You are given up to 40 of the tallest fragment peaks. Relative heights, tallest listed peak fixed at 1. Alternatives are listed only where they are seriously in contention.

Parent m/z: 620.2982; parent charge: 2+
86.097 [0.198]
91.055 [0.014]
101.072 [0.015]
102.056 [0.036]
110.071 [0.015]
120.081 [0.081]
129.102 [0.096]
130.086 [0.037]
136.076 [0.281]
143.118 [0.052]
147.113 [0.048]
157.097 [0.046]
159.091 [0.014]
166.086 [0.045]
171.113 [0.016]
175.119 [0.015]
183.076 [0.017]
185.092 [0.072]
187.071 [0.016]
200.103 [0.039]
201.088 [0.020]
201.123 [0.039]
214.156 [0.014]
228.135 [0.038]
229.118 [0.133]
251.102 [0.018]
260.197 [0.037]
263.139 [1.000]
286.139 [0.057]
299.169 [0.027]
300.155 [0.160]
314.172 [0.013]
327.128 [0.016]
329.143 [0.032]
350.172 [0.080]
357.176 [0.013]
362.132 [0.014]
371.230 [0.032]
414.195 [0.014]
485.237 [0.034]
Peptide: IDAVQAEYSPF
Estimated probability: 98%
Share of listed intensity explained: 86% | Neutral mass: 1238.582 Da | Cleavage: one end was not made by the enzyme | Stretches of unproven order: I1-D2, V4-Y8
Peak labels: 263.139 -> y2 | 136.076 -> imm. Y | 86.097 -> imm. L/I | 300.155 -> b3 | 229.118 -> b2 | 120.081 -> imm. F | 350.172 -> y3 | 185.092 -> internal SP | 286.139 -> internal DAV | 143.118 -> internal AV-CO | 157.097 -> internal SP-CO | 166.086 -> y1 | 201.123 -> a2 | 200.103 -> internal QA | 228.135 -> internal VQ | 102.056 -> imm. E | 329.143 -> internal QAE | 299.169 -> internal AVQ | 201.088 -> internal AE | 251.102 -> internal YS | 183.076 -> internal AE-H2O | 187.071 -> internal DA | 171.113 -> internal AV | 101.072 -> imm. Q | 414.195 -> internal DAVQ

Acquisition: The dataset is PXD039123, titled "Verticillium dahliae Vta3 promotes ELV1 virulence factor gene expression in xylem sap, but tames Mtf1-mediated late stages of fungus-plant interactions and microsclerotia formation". Taxonomy: Verticillium dahliae JR2. Recorded for this sample: strain: JR2; material: mycelium; medium: potato dextrose medium; time: 5 days growth; extract: GFP-Trap pull-down eluate. Proteins were digested with trypsin. The instrument in this experiment was Q Exactive HF. Peaks come from MaxQuant's processed lists, in which most multiply charged fragments are given as 1+.